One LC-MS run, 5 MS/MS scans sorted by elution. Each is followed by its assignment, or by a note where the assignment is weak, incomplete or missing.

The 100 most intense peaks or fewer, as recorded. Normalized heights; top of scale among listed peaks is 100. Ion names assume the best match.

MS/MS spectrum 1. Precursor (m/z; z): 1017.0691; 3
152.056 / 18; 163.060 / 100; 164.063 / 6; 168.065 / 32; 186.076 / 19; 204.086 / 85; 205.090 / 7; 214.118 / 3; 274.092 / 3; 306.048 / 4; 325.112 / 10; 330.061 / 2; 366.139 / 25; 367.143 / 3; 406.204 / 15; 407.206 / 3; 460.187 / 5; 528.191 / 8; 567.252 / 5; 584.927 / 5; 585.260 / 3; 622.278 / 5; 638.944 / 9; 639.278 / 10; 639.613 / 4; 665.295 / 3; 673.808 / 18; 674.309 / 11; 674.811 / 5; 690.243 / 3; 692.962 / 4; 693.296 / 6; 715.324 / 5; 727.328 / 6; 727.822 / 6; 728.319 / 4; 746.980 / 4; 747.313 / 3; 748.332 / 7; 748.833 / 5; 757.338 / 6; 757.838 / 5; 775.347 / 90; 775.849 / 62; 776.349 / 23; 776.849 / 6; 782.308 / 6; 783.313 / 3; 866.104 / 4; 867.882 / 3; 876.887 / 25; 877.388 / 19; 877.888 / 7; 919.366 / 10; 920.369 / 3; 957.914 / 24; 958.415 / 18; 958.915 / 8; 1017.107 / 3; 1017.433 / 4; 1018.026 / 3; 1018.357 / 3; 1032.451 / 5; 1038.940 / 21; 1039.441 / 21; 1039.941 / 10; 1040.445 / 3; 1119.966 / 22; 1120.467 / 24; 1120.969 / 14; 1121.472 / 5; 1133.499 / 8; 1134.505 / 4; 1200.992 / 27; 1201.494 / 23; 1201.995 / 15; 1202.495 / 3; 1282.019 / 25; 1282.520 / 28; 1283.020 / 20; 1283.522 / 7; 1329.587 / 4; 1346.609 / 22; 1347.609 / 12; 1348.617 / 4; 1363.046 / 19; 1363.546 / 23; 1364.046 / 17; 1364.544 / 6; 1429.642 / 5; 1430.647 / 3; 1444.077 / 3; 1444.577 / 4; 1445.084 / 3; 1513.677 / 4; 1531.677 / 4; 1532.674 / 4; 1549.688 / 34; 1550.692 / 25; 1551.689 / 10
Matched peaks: y4 at 406.204, y6 at 622.278, y7 at 782.308, y8 at 919.366, y8++ at 460.187, y9 at 1032.451, y10 at 1133.499, y10++ at 567.252, b2 at 214.118, ox HexNAc-2H2O at 168.065, ox HexNAc-H2O at 186.076, ox HexNAc at 204.086, ox HexHexNAc at 366.139, ox Hex2HexNAc at 528.191, Y2+++ at 584.927, Y3+++ at 638.944, Y0++ at 673.808, Y4+++ at 692.962, Y5+++ at 746.980, Y1++ at 775.347, Y2++ at 876.887, Y3++ at 957.914, Y4++ at 1038.940, Y5++ at 1119.966, Y0 at 1346.609, Y1 at 1549.688, ox HexNAc iso1 at 205.090, ox HexHexNAc iso1 at 367.143, y4 iso1 at 407.206, Y2+++ iso1 at 585.260, Y3+++ iso1 at 639.278, Y3+++ iso2 at 639.613, Y0++ iso1 at 674.309, Y0++ iso2 at 674.811, Y4+++ iso1 at 693.296, Y5+++ iso1 at 747.313, Y1++ iso1 at 775.849, Y1++ iso2 at 776.349, Y1++ iso3 at 776.849, y7 iso1 at 783.313, Y2++ iso1 at 877.388, Y2++ iso2 at 877.888, y8 iso1 at 920.369, Y3++ iso1 at 958.415, Y3++ iso2 at 958.915, Y4++ iso1 at 1039.441, Y4++ iso2 at 1039.941, Y4++ iso3 at 1040.445, Y5++ iso1 at 1120.467, Y5++ iso2 at 1120.969, Y5++ iso3 at 1121.472, y10 iso1 at 1134.505, Y0 iso1 at 1347.609, Y0 iso2 at 1348.617, Y1 iso1 at 1550.692, Y1 iso2 at 1551.689
Proposed peptide: NVTLHC[+57.0215]TDGSSR plus an N-glycan near 1703 Da; its composition is open - 90%

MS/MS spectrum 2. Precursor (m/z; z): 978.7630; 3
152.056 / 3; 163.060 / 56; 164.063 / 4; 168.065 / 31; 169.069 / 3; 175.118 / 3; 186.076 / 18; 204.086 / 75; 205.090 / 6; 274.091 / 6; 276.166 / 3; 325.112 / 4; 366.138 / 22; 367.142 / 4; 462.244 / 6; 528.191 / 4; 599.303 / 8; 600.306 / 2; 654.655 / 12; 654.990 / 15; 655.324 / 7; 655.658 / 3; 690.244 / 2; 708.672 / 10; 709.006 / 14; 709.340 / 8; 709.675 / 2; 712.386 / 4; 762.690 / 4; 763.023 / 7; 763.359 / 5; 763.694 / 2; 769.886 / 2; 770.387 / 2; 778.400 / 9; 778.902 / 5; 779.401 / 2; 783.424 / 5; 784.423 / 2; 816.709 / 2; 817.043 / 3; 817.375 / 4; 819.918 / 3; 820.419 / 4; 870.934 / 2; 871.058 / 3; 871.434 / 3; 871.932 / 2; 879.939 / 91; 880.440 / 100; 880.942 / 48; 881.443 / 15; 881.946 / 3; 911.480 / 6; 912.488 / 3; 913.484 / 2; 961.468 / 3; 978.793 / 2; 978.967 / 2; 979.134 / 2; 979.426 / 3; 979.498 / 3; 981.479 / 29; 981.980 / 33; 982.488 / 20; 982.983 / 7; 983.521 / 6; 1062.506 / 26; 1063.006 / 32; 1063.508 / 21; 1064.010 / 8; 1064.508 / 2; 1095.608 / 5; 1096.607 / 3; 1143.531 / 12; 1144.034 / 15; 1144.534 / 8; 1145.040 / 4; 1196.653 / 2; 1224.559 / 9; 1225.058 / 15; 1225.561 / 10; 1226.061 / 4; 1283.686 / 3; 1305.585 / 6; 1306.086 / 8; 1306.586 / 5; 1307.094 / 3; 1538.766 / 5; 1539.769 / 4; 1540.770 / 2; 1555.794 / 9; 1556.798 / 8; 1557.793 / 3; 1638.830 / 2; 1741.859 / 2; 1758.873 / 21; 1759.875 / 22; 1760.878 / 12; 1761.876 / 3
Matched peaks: y1 at 175.118, y2 at 276.166, y3 at 462.244, y4 at 599.303, y5 at 712.386, y6 at 783.424, y7 at 911.480, y9 at 1095.608, y10 at 1196.653, y11 at 1283.686, ox HexNAc-2H2O at 168.065, ox HexNAc-H2O at 186.076, ox HexNAc at 204.086, ox HexHexNAc at 366.138, ox Hex2HexNAc at 528.191, Y2+++ at 654.655, Y3+++ at 708.672, Y4+++ at 762.690, Y0++ at 778.400, Y5+++ at 816.709, Y1++ at 879.939, Y2++ at 981.479, Y3++ at 1062.506, Y4++ at 1143.531, Y5++ at 1224.559, Y0 at 1555.794, Y1 at 1758.873, ox HexNAc-2H2O iso1 at 169.069, ox HexNAc iso1 at 205.090, ox HexHexNAc iso1 at 367.142, y4 iso1 at 600.306, Y2+++ iso1 at 654.990, Y2+++ iso2 at 655.324, Y2+++ iso3 at 655.658, Y3+++ iso1 at 709.006, Y3+++ iso2 at 709.340, Y3+++ iso3 at 709.675, Y4+++ iso1 at 763.023, Y4+++ iso2 at 763.359, Y4+++ iso3 at 763.694, Y0++ iso1 at 778.902, Y0++ iso2 at 779.401, y6 iso1 at 784.423, Y5+++ iso1 at 817.043, Y5+++ iso2 at 817.375, Y1++ iso1 at 880.440, Y1++ iso2 at 880.942, Y1++ iso3 at 881.443, y7 iso1 at 912.488, y7 iso2 at 913.484, Y2++ iso1 at 981.980, Y2++ iso2 at 982.488, Y2++ iso3 at 982.983, Y3++ iso1 at 1063.006, Y3++ iso2 at 1063.508, Y3++ iso3 at 1064.010, y9 iso1 at 1096.607, Y4++ iso1 at 1144.034, Y4++ iso2 at 1144.534, Y4++ iso3 at 1145.040, Y5++ iso1 at 1225.058, Y5++ iso2 at 1225.561, Y5++ iso3 at 1226.061, Y0 iso1 at 1556.798, Y0 iso2 at 1557.793, Y1 iso1 at 1759.875, Y1 iso2 at 1760.878, Y1 iso3 at 1761.876
Proposed peptide: SANSTLAQALHWTR, glycosylated (about 1378 Da of glycan, composition uncertain) - 90%

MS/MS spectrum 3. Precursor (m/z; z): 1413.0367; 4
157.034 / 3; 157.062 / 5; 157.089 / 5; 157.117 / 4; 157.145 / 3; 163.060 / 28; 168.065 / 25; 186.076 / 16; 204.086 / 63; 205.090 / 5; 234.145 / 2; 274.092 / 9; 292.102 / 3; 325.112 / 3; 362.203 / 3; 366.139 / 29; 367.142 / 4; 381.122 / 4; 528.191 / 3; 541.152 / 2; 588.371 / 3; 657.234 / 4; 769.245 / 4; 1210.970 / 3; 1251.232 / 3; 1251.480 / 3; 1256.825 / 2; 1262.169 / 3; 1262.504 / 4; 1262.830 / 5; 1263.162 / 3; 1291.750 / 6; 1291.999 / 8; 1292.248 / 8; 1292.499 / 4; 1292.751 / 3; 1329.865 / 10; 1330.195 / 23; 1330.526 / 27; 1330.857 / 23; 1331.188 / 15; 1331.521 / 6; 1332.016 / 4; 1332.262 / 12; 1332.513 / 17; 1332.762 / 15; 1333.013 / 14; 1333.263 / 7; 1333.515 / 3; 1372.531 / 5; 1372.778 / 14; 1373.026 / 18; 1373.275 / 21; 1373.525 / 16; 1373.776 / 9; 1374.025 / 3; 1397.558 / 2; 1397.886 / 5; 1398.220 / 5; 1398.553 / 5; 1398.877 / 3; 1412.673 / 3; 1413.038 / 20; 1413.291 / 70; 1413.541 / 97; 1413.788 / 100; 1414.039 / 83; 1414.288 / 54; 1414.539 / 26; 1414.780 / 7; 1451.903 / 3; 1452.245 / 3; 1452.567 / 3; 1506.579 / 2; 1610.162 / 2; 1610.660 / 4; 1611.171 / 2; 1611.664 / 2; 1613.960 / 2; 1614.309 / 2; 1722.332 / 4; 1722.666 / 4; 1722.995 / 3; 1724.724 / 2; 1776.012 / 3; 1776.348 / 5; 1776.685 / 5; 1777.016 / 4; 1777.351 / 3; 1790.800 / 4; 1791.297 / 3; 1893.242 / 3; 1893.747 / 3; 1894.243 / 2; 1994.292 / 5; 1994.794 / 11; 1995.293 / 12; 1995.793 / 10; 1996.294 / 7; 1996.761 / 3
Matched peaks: y2 at 234.145, y3 at 362.203, y5 at 588.371, b3 at 381.122, b4 at 541.152, b6 at 769.245, ox HexNAc-2H2O at 168.065, ox HexNAc-H2O at 186.076, ox HexNAc at 204.086, ox HexHexNAc at 366.139, ox Hex2HexNAc at 528.191, Y0+++ at 1262.169, Y1+++ at 1329.865, Y2+++ at 1397.558, Y1++ at 1994.292, p++++ at 1413.038, ox HexNAc iso1 at 205.090, ox HexHexNAc iso1 at 367.142, Y0+++ iso1 at 1262.504, Y0+++ iso2 at 1262.830, Y0+++ iso3 at 1263.162, Y1+++ iso1 at 1330.195, Y1+++ iso2 at 1330.526, Y1+++ iso3 at 1330.857, Y2+++ iso1 at 1397.886, Y2+++ iso2 at 1398.220, Y2+++ iso3 at 1398.553, p++++ iso1 at 1413.291, p++++ iso2 at 1413.541, p++++ iso3 at 1413.788, Y1++ iso1 at 1994.794, Y1++ iso2 at 1995.293, Y1++ iso3 at 1995.793
Proposed peptide: YGC[+57.0215]C[+57.0215]PMPNATC[+57.0215]C[+57.0215]SDHLHC[+57.0215]C[+57.0215]PQDTVC[+57.0215]DLIQSK carrying about 1865 Da of N-glycan of unsettled composition - 90%

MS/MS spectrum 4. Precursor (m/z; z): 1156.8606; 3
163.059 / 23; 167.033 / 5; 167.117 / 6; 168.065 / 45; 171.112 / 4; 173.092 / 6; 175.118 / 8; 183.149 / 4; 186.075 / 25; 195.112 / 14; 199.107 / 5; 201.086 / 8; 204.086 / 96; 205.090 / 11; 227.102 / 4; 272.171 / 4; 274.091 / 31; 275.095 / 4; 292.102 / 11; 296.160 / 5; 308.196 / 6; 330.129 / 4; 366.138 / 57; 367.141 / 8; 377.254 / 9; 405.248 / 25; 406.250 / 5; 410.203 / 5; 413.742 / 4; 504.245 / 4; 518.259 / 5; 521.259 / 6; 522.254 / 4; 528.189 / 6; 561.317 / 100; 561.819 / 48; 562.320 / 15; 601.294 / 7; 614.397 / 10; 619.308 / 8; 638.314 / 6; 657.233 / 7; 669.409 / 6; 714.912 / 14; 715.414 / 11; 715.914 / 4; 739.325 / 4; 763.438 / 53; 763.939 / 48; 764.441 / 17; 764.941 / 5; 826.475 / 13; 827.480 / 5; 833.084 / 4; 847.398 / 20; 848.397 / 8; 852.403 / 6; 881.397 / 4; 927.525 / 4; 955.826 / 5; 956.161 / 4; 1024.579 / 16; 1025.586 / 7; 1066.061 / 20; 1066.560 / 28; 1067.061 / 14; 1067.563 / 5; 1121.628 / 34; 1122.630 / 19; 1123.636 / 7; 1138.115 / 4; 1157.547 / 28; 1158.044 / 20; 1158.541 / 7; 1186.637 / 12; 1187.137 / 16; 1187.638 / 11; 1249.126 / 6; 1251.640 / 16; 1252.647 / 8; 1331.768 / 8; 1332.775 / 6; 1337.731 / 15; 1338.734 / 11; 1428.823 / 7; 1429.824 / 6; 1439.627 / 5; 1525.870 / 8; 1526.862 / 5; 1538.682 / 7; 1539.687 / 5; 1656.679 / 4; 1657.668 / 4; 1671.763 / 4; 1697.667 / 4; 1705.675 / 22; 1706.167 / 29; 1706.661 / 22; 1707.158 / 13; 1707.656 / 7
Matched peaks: y1 at 175.118, y2 at 272.171, y6 at 669.409, y12 at 1337.731, ox HexNAc-2H2O at 168.065, ox HexNAc-H2O at 186.075, ox HexNAc at 204.086, ox HexHexNAc at 366.138, ox Hex2HexNAc at 528.189, Y1++ at 1066.061, ox HexNAc iso1 at 205.090, ox HexHexNAc iso1 at 367.141, Y1++ iso1 at 1066.560, Y1++ iso2 at 1067.061, Y1++ iso3 at 1067.563, y12 iso1 at 1338.734
Proposed peptide: LNYSLPTGQWVGVQLPR carrying about 1541 Da of N-glycan of unsettled composition - 90%

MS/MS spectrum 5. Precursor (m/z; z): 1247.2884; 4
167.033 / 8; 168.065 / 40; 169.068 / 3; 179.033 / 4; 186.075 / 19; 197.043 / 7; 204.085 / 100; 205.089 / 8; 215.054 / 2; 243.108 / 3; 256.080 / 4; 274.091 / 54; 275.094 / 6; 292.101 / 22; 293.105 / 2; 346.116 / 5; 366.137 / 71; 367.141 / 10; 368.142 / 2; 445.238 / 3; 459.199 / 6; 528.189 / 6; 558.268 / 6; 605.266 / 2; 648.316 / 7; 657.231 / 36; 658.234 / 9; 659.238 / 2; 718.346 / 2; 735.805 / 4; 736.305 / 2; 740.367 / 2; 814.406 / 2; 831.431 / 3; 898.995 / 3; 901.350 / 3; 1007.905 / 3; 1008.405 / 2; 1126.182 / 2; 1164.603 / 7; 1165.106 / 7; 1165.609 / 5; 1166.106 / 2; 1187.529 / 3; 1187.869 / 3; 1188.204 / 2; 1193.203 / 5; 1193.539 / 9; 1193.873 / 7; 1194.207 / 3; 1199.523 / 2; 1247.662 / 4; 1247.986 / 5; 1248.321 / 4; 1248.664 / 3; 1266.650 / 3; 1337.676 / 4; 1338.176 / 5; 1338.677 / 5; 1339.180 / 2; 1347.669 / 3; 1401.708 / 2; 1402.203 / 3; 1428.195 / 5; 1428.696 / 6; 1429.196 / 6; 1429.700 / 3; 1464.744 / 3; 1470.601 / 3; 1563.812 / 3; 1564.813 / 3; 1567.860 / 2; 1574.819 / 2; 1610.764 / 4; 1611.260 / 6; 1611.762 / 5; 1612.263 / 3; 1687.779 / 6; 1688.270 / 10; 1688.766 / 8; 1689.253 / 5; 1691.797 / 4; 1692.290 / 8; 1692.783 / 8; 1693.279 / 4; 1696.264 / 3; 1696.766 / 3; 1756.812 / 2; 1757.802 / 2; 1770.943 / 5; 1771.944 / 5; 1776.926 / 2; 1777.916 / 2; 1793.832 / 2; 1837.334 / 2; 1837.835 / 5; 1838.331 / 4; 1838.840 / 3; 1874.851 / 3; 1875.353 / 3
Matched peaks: none made
Proposed peptide: none found

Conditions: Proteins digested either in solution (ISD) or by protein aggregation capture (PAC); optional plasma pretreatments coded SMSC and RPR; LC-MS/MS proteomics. enzyme=trypsin. Tandem mass spectra were obtained by HCD.